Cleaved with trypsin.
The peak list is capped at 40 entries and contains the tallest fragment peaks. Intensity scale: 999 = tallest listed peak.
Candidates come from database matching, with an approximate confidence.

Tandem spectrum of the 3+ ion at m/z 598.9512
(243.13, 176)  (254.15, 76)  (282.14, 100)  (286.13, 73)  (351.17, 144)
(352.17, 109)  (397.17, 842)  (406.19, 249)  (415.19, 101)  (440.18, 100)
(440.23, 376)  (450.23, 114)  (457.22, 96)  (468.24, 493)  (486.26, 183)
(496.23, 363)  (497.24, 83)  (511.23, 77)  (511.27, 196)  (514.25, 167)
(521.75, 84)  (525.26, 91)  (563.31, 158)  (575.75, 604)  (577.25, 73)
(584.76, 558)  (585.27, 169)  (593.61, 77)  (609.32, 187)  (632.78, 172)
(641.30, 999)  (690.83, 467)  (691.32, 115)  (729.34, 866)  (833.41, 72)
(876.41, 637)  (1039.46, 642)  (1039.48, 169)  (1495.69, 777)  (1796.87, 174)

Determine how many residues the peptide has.
16 residues.

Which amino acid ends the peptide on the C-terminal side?
Arginine (R)

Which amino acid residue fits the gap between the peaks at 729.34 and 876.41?
Observed difference: 147.07. Matching residue: phenylalanine (F). Residue mass: 147.07.

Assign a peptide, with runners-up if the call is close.
EGLDVLEYFMSAHGAR
ID confidence: 0.99
Also possible: -

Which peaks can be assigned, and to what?
440.23 (y4) | 511.27 (y5) | 729.34 (y7) | 876.41 (y8) | 1039.48 (y9) | 584.76 (y10^2+) | 641.30 (y11^2+) | 690.83 (y12^2+) | 1495.69 (y13) | 833.41 (y15^2+) | 415.19 (b4) | 514.25 (b5) | 511.23 (y9-H2O^2+) | 575.75 (y10-H2O^2+) | 632.78 (y11-NH3^2+) | 397.17 (b4-H2O) | 496.23 (b5-H2O) | 609.32 (b6-H2O) | 486.26 (a5) | 243.13 (internal LE) | 440.18 (internal EYF)